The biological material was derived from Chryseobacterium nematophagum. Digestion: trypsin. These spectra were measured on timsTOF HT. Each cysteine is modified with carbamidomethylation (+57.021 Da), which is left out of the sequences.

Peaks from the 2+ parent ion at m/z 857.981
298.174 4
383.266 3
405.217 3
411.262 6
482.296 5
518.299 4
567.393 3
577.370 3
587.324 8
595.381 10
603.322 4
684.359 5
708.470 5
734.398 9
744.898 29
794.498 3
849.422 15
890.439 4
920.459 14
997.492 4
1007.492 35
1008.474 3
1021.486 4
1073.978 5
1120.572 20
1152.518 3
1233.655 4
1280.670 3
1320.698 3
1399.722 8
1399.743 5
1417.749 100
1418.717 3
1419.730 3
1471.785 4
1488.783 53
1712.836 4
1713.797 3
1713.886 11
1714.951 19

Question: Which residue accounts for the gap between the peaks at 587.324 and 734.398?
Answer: The interval measures 147.074 and matches phenylalanine (F), residue mass 147.068.

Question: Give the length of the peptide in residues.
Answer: Number of residues: 16.

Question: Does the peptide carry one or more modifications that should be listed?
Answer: None.

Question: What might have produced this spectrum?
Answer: LIAPSLLSADFGNLQR
Estimated probability: 0.99

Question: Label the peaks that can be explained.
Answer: internal-PSLL = 411.262 | b5 = 482.296 | b6-H2O = 577.370 | y5 = 587.324 | b6 = 595.381 | b7 = 708.470 | y6 = 734.398 | y14^2 = 744.898 | y7 = 849.422 | y8 = 920.459 | y9 = 1007.492 | y10 = 1120.572 | y11 = 1233.655 | y12 = 1320.698 | y13-H2O = 1399.722 | y13 = 1417.749 | y14 = 1488.783 | precursor = 1714.951

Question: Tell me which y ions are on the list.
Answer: y5, y6, y7, y8, y9, y10, y11, y12, y13 and y14.